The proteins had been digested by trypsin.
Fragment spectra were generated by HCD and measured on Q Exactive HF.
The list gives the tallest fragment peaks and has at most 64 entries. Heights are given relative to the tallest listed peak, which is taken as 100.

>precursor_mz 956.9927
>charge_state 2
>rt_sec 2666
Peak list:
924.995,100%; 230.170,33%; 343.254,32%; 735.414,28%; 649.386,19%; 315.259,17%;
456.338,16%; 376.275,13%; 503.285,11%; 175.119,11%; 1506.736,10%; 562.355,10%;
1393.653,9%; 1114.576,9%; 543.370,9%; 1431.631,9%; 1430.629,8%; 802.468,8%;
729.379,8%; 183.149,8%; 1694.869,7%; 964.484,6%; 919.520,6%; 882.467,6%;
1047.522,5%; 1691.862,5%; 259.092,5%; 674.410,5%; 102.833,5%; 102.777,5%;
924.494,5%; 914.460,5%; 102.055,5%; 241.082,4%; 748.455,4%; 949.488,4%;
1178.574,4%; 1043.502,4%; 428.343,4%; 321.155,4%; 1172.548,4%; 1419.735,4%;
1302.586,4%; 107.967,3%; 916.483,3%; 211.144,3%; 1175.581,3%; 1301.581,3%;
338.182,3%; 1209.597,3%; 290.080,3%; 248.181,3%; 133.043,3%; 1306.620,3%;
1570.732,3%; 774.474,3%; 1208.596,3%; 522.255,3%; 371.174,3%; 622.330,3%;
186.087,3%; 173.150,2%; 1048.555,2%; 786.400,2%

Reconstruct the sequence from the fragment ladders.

The 2+ precursor ion, m/z 956.9927, has neutral mass 1911.971 Da.

y series (read from the C-terminus; start 19.018, water plus a proton):
y1 175.119: +156.101 = R
y2 338.182: +163.063 = Y
y 622.330: +284.148 = a gap that fits Q + R (order open)
y 735.414: +113.084 = L/I
y 964.484: +229.070 = a gap that fits D + N (order open)
y 1570.732: +606.248 = a gap (residues unknown)
Spacing between the final y ion and MH+: 342.25 = L/I with the terminal +229.16

b series, reading in from the N-terminus, initial value a proton (1.007):
b1 343.254: +342.247 = L/I with the terminal +229.16
b2 456.338: +113.084 = L/I
b3 543.370: +87.032 = S
b4 674.410: +131.040 = M
b5 802.468: +128.058 = Q
b 1178.574: +376.106 = a gap (residues unknown)

From b 802.468, y 964.484 and the neutral mass: 147.03 = M(+15.99)

What the steps support is (tmt)-LLSMQM(ox)[229.070]L[284.148]YR; they leave the rest open. I and L are not distinguished.

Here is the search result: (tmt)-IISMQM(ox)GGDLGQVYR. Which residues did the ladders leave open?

229.070 Da is GGD, whose residues add up to 229.070.
284.148 Da is GQV, whose residues add up to 284.148.
Peptide mass: 1911.975 Da (calculated).

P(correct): 0.99
Fragment assignments: 175.119 y1, 230.170 intact tag, 315.259 a1, 321.155 y2-NH3, 338.182 y2, 343.254 b1, 428.343 a2, 456.338 b2, 543.370 b3, 622.330 y5, 674.410 b4, 735.414 y6, 774.474 a5, 802.468 b5, 924.995 precursor-CH4SO 2+, 964.484 y9, 1047.522 y10-CH4SO, 1114.576 b9-CH4SO, 1175.581 y11-CH4SO, 1178.574 b9, 1306.620 y12-CH4SO, 1393.653 y13-CH4SO, 1506.736 y14-CH4SO, 1570.732 y14